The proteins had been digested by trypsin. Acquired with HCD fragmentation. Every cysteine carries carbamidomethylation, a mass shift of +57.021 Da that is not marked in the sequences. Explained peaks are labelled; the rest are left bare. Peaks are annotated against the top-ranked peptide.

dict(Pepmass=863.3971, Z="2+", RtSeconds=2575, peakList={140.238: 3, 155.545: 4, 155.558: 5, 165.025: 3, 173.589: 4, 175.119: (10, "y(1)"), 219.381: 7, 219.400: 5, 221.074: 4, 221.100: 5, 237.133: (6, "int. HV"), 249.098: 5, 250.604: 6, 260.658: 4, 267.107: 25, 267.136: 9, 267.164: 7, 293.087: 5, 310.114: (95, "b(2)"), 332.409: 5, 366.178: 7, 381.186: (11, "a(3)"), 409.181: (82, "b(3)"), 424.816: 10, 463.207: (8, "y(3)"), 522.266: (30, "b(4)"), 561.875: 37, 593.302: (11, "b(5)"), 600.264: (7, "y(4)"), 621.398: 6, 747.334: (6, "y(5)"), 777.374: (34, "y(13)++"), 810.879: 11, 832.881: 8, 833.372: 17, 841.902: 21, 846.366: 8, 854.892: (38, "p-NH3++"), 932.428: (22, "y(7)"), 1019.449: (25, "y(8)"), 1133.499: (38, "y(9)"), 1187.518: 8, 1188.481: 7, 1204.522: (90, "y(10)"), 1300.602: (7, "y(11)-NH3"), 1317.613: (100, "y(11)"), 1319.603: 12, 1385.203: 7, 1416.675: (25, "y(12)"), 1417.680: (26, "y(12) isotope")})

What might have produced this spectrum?
[Carbamyl]-EHVIANSGQFHCQR, 0.99

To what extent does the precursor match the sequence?
The theoretical m/z is 863.3973, which gives an error of -0.3 ppm.

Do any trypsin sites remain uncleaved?
There are none.

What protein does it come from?
Nck-associated protein 1-like (NCKAP1L, P55160), residues 327 to 340.